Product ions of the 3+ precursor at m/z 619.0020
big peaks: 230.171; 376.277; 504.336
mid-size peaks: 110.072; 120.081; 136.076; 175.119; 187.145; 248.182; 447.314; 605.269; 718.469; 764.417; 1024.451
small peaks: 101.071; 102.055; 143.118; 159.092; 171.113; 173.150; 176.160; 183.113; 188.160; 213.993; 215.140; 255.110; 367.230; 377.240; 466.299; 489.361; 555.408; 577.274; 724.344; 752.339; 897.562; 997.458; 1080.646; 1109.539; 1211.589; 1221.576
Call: DREGFFTNGLTLGAK(+229.16)
Confidence in the match: firm
Also possible: nothing close
PTMs: a TMT 6/10/11-plex tag on K15
Chemical formula: C80[13C]4H132N21[15N]O25
Calculated monoisotopic mass: 1853.9839 Da
Mass error: +0.2 ppm
Bonds covered: 7 of 14
Organism: Homo sapiens
Residues whose order the peaks leave open: D1-F5, T7-G9, T11-L12
Peak labels: 230.171 intact tag, 504.336 y3, 376.277 y1, 120.081 imm. F, 1024.451 b9, 447.314 y2, 187.145 LT-28 internal, 718.469 y5, 605.269 b5, 724.344 a6, 752.339 b6, 143.118 GL-28 internal, 215.140 LT internal, 102.055 imm. E, 255.110 b2-17, 577.274 a5, 171.113 GL internal

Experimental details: The sample was taken from Homo sapiens. Experimental condition: strain: iPSC line with NKX2-1 GFP and SFTPC tdTomato reporters; material: iPSC-derived alveolar epithelial type 2 cells; genotype: doxycycline-inducible KRAS G12D in AAVS1; extract: whole proteome; tmt mix: doxycycline vs vehicle. Digested with trypsin. These spectra were measured on Q Exactive HF-X. Note that fragments of known charge are reported as if singly charged.